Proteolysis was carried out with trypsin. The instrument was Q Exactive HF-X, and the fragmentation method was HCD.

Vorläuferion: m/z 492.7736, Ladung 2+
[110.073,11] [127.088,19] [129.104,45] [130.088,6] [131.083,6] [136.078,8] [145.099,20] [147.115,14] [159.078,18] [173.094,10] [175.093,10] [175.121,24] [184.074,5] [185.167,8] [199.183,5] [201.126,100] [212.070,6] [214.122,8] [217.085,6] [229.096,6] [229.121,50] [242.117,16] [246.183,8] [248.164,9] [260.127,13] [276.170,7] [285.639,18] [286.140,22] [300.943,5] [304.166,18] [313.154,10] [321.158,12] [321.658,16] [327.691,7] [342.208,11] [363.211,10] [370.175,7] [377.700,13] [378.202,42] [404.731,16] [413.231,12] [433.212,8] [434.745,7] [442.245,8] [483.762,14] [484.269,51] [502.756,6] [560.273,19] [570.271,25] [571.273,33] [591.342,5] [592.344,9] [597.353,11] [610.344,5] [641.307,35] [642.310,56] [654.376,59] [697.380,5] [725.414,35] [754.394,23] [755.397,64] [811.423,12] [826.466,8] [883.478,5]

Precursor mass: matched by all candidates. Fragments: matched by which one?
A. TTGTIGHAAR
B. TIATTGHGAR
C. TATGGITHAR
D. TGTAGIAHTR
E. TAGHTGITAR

Chosen: D (TGTAGIAHTR). For the b and y ions, the match counts are 6 for A, 3 for B, 8 for C, 14 for D and 4 for E.

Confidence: firm
Fragment ions: 110.07 (imm(H)); 131.08 (a2); 159.08 (b2); 175.12 (y1); 242.12 (b3-H2O); 260.13 (b3); 276.17 (y2); 313.15 (b4-H2O); 327.69 (y6 2+); 363.21 (y7 2+); 370.18 (b5-H2O); 404.73 (y8-H2O 2+); 413.23 (y3); 442.25 (y9 2+); 483.76 (p-H2O 2+); 484.27 (y4); 597.35 (y5); 654.38 (y6); 725.41 (y7); 826.47 (y8); 883.48 (y9)